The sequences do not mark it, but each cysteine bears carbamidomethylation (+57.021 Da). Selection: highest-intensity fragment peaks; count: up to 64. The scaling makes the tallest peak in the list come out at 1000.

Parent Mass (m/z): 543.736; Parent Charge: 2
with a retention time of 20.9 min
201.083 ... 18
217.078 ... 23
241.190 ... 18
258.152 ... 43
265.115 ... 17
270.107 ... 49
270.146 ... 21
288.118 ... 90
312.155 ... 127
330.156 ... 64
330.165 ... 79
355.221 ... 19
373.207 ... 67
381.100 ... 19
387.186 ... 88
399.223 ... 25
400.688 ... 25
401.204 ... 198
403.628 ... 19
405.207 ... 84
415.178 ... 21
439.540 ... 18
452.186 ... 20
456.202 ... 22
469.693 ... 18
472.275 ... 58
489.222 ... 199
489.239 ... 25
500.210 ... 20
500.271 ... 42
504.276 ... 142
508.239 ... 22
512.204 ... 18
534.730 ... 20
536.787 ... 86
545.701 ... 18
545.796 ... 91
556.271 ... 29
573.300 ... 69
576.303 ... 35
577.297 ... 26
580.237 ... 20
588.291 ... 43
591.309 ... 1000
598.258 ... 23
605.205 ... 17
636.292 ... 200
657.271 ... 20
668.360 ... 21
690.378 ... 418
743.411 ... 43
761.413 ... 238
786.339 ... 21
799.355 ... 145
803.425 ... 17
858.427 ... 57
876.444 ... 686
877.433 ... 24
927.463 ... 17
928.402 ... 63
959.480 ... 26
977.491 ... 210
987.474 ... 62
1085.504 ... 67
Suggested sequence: ASEYFGPCR, 99%
Modifications: only the fixed ones; Calculated mass: 1085.4600 Da; Source protein: Single domain receiver protein CleB (cleB, A0A0H3C7W7); Residues: 138-146; Observed mass: 1085.457 Da; Stretches of unproven order: A1-S2, G6-R9
Marked peaks:
201.083 ... 18 ?
217.078 ... 23 ?
241.190 ... 18 ?
258.152 ... 43 ?
265.115 ... 17 ?
270.107 ... 49 b3-18
270.146 ... 21 ?
288.118 ... 90 b3
312.155 ... 127 ?
330.156 ... 64 ?
330.165 ... 79 ?
355.221 ... 19 ?
373.207 ... 67 ?
381.100 ... 19 ?
387.186 ... 88 ?
399.223 ... 25 ?
400.688 ... 25 ?
401.204 ... 198 ?
403.628 ... 19 ?
405.207 ... 84 ?
415.178 ... 21 y3-17
439.540 ... 18 ?
452.186 ... 20 ?
456.202 ... 22 ?
469.693 ... 18 ?
472.275 ... 58 ?
489.222 ... 199 y4
489.239 ... 25 ?
500.210 ... 20 ?
500.271 ... 42 ?
504.276 ... 142 ?
508.239 ... 22 ?
512.204 ... 18 ?
534.730 ... 20 p-18^2
536.787 ... 86 ?
545.701 ... 18 ?
545.796 ... 91 ?
556.271 ... 29 ?
573.300 ... 69 ?
576.303 ... 35 ?
577.297 ... 26 ?
580.237 ... 20 b5-18
588.291 ... 43 ?
591.309 ... 1000 ?
598.258 ... 23 b5
605.205 ... 17 ?
636.292 ... 200 y5
657.271 ... 20 ?
668.360 ... 21 ?
690.378 ... 418 ?
743.411 ... 43 ?
761.413 ... 238 ?
786.339 ... 21 ?
799.355 ... 145 y6
803.425 ... 17 ?
858.427 ... 57 ?
876.444 ... 686 ?
877.433 ... 24 ?
927.463 ... 17 ?
928.402 ... 63 y7
959.480 ... 26 ?
977.491 ... 210 ?
987.474 ... 62 ?
1085.504 ... 67 ?

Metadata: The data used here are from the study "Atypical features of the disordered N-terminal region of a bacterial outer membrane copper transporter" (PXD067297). The sample was taken from Caulobacter vibrioides NA1000. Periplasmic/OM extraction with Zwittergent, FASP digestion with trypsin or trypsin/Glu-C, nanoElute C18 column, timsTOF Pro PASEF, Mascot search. Sample details: strain: NA1000; medium: PYE. Digested with trypsin. Acquired on timsTOF Pro.